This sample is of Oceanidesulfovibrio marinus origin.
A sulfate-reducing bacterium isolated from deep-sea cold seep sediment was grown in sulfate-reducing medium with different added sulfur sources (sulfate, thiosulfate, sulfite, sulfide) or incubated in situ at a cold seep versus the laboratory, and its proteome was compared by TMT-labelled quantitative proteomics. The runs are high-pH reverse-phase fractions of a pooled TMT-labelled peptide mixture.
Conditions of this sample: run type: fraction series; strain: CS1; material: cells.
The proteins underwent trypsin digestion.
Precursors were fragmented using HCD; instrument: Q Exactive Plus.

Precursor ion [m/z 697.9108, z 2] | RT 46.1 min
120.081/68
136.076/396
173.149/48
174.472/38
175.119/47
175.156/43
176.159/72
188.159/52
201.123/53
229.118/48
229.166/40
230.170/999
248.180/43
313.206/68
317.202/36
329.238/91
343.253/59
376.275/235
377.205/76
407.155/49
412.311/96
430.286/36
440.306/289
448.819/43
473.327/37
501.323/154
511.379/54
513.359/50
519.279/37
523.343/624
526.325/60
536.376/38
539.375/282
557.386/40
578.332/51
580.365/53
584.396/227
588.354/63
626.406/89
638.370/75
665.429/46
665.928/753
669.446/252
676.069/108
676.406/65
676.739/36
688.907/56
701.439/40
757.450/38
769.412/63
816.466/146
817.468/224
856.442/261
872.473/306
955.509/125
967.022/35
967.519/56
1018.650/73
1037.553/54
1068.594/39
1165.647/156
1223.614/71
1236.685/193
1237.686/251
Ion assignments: 120.08 (imm. F); 230.17 (tag ion); 376.28 (y1); 412.31 (a2); 440.31 (b2); 511.38 (a3); 523.34 (y2); 539.38 (b3); 626.41 (b4); 638.37 (y3); 688.91 (parent-H2O(2+)); 757.45 (b5); 769.41 (y4); 856.44 (y5); 872.47 (b6); 955.51 (y6); 1068.59 (y7)
Peptide: [+229.1629]-PLVSMDFK[+229.1629]
Chance of being right: 0.99
Chemical formula: C59[13C]8H109N11[15N]2O16S
Calculated monoisotopic mass: 1393.8045 Da
Precursor mass error: +1.8 ppm
Share of listed intensity explained: 44%
Source protein: Glyceraldehyde-3-phosphate dehydrogenase (gap, A0A6P1ZJK8)
Position in protein: 282-289
Species: Oceanidesulfovibrio marinus